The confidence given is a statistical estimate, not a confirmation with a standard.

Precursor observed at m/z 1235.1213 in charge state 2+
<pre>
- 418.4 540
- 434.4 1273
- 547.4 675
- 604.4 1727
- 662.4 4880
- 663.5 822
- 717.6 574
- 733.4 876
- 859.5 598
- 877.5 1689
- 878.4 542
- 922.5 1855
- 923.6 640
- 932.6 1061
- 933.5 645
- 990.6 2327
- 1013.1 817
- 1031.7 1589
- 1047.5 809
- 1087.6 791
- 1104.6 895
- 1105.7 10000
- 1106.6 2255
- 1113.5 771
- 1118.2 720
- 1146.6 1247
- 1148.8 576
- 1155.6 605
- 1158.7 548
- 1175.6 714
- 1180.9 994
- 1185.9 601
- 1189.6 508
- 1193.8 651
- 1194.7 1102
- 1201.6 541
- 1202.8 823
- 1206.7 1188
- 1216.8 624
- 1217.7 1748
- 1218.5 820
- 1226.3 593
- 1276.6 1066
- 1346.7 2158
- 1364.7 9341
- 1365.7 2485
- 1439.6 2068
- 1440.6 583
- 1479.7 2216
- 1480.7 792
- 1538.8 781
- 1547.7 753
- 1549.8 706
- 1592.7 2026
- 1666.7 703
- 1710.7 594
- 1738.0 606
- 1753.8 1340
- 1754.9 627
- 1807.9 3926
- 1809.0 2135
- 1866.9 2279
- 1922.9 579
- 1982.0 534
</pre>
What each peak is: y7 = 922.5, y11 = 1364.7, y12 = 1479.7, y13 = 1592.7, y15 = 1807.9, y16 = 1922.9, b1 = 434.4, b2 = 547.4, b3 = 662.4, b5 = 877.5, b6 = 990.6, b7 = 1105.7, b11 = 1547.7, b12 = 1710.7, y11-H2O = 1346.7, b5-H2O = 859.5, b7-H2O = 1087.6, a8 = 1206.7, b8-NH3 or y10-H2O = 1217.7, prec-H2O 2+ = 1226.3, b3 13C = 663.5, b5 13C = 878.4, y7 13C = 923.6, b7 13C = 1106.6, y11 13C = 1365.7, y12 13C = 1480.7, y15 13C = 1809.0
Leading candidate: [+304.2071]-ELDSQLDEPSEYIQTLER (0.90)
Monoisotopic mass: 2468.2243 Da
Precursor mass error: +1.5 ppm
Bond coverage: 8 of 17
From protein: Nuclear pore complex protein Nup98-Nup96 (Nup98, P49793)
Position in protein: 1284-1301
Observed mass: 2468.228 Da

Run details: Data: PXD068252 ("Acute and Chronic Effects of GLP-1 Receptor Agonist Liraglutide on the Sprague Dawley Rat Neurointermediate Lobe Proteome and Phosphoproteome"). The sample was taken from Rattus norvegicus. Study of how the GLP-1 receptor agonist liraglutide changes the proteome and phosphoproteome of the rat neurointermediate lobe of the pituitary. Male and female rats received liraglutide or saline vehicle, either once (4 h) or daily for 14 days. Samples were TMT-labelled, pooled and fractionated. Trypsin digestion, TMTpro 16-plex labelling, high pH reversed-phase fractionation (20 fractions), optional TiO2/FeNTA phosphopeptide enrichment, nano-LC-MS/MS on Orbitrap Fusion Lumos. The sample: material: neurointermediate lobe of pituitary; strain: Sprague Dawley; fraction: 10. The enzyme used for digestion was trypsin. Measured on Orbitrap Fusion Lumos (CID). Fragment masses are of low resolution, good to about 0.5 m/z.